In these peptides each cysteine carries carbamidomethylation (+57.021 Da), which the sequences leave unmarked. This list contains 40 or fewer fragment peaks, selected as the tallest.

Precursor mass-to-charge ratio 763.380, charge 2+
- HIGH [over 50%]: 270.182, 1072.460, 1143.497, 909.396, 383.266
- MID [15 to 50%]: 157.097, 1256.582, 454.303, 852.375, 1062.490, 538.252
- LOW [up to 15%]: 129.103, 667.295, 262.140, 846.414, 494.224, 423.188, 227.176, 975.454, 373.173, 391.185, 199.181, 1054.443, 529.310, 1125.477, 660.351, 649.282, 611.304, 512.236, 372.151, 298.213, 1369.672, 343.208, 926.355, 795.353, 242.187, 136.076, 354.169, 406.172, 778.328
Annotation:
m/z 129.103: a(1)
m/z 136.076: imm. Y
m/z 157.097: b(1)
m/z 199.181: internal-LL-28
m/z 227.176: internal-LL
m/z 242.187: a(2)
m/z 262.140: y(2)
m/z 270.182: b(2)
m/z 298.213: internal-LLA
m/z 372.151: internal-GGQE
m/z 373.173: y(3)-18
m/z 383.266: b(3)
m/z 391.185: y(3)
m/z 406.172: internal-YGGQ
m/z 454.303: b(4)
m/z 538.252: y(4)
m/z 649.282: y(5)-18
m/z 667.295: y(5)
m/z 778.328: y(6)-17
m/z 795.353: y(6)
m/z 852.375: y(7)
m/z 909.396: y(8)
m/z 1054.443: y(9)-18
m/z 1072.460: y(9)
m/z 1125.477: y(10)-18
m/z 1143.497: y(10)
m/z 1256.582: y(11)
m/z 1369.672: y(12)
Top candidate: [+43.0058]-LLLAYGGQEFEDK
Conf.: 90%
Modifications: carbamylation on the N-terminus | Monoisotopic mass: 1524.7460 Da | Explained intensity: 88% | Bond coverage: 11 of 12 | Protein: glutathione transferase (LOC113497263, A0A7E5VWQ0) | Neutral mass: 1524.745 Da | Residues whose order the peaks leave open: D12-K13

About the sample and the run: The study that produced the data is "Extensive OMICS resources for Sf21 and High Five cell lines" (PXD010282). Species listed for the study: Spodoptera frugiperda and Trichoplusia ni. Cleaved with trypsin. The software merged each recognised isotope cluster into one peak at charge 1.